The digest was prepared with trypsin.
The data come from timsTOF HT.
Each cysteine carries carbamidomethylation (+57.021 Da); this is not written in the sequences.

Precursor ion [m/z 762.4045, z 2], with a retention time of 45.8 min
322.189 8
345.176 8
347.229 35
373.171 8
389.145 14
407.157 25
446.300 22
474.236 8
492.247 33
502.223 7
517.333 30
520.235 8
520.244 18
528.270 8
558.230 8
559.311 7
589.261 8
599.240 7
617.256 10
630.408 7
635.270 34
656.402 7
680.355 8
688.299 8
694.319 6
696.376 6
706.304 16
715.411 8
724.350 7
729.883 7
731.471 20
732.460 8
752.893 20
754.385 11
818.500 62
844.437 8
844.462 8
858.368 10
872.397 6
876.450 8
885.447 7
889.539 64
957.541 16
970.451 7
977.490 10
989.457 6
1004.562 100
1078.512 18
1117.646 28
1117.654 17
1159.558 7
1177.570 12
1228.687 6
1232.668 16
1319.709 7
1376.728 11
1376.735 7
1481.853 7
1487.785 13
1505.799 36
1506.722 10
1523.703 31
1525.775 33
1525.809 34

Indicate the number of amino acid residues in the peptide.
Peptide length = 15 residues.

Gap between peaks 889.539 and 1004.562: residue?
The gap equals 115.023 and corresponds to aspartate (D), which has a residue mass of 115.027.

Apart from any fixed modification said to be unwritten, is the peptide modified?
No, none to report.

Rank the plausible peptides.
{"FGSDLDASTLAVISK": 0.99}

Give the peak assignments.
1004.562 [y10+] | 889.539 [y9+] | 818.500 [y8+] | 347.229 [y3+] | 635.270 [b6+] | 492.247 [a5+] | 517.333 [y5+] | 1117.646 [y11+] | 407.157 [b4+] | 446.300 [y4+] | 731.471 [y7+] | 520.244 [b5+] | 1078.512 [b11+] | 706.304 [b7+] | 1232.668 [y12+] | 389.145 [b4-H2O+] | 1177.570 [b12+] | 1376.728 [y14+] | 617.256 [b6-H2O+] | 373.171 [int(GSDL)] | 680.355 [y14-NH3++] | 688.299 [b7-H2O+] | 1319.709 [y13+] | 1159.558 [b12-H2O+] | 502.223 [b5-H2O+] | 630.408 [y6+] | 989.457 [b10-H2O+]

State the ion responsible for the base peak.
That peak, m/z 1004.562, is y10+: the last 10 residues (DASTLAVISK), charge 1+.

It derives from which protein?
ATP synthase subunit alpha (atpA, A0A3M7L6V7), residues 423 to 437.

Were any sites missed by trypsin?
There are none.